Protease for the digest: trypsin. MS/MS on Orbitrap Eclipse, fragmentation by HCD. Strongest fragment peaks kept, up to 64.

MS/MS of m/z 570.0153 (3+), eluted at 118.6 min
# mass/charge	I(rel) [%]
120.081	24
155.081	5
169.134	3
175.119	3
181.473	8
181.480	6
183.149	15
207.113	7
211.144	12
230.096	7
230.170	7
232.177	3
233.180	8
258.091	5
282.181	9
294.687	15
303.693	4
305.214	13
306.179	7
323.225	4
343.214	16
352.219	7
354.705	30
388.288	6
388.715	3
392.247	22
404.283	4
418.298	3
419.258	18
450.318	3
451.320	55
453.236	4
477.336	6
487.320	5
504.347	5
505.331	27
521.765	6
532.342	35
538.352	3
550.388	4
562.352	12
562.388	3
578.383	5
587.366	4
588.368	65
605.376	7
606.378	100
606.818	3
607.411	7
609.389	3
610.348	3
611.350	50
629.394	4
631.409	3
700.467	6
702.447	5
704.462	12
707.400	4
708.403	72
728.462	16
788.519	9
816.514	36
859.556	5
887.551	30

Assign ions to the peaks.
451.320 -> y1 +K[TMTpro], 611.350 -> y2 +C[Carbamidomethyl], 306.179 -> y2++, 708.403 -> y3 +P, 354.705 -> y3++, 392.247 -> b1 +[TMTpro]-S, 505.331 -> b2 +I, 606.378 -> b3 +T, 816.514 -> b5 +PL, 887.551 -> b6 +A, 487.320 -> b2-H2O, 588.368 -> b3-H2O, 477.336 -> a2, 578.383 -> a3, 788.519 -> a5, 859.556 -> a6, 183.149 -> internal-PL-CO, 211.144 -> internal-PL, 230.096 -> internal-PC[Carbamidomethyl]-CO, 258.091 -> internal-PC[Carbamidomethyl], 282.181 -> internal-PLA, 305.214 -> intact tag

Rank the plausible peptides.
- [TMTpro]-SITPLALPC[Carbamidomethyl]K[TMTpro]: high, 99%

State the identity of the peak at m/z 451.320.
The ion y1 accounts for m/z 451.320: the last residue (K), charge 1+.

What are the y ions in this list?
y1, y2 and y3.